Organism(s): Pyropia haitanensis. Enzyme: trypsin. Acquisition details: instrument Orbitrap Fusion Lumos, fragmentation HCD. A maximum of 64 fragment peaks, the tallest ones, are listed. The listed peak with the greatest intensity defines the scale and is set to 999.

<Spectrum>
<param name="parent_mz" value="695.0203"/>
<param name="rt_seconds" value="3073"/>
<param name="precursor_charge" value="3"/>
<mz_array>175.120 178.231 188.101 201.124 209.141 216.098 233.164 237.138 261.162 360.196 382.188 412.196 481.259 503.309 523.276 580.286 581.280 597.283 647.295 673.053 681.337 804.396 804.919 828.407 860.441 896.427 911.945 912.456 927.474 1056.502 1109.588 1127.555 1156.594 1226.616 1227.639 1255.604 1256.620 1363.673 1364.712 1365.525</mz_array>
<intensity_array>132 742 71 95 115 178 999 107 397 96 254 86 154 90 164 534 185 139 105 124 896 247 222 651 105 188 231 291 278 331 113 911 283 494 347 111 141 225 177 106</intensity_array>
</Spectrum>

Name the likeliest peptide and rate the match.
* FLSQPFHVAEVFTGYQGR | very high, 99%

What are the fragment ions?
| m/z | ion |
|---|---|
| 175.120 | y1 +R |
| 360.196 | y3 +QG |
| 580.286 | y5 +GY |
| 681.337 | y6 +T |
| 828.407 | y7 +F |
| 927.474 | y8 +V |
| 1056.502 | y9 +E |
| 1127.555 | y10 +A |
| 1226.616 | y11 +V |
| 1363.673 | y12 +H |
| 804.396 | y14++ +PF |
| 911.945 | y16++ +SQ |
| 261.162 | b2 +FL |
| 1156.594 | b10 |
| 233.164 | a2 |
| 201.124 | int. LS |
| 216.098 | int. SQ |
| 382.188 | int. PFH |
| 481.259 | int. PFHV |

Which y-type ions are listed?
y1, y3, y5, y6, y7, y8, y9, y10, y11, y12, y14 and y16.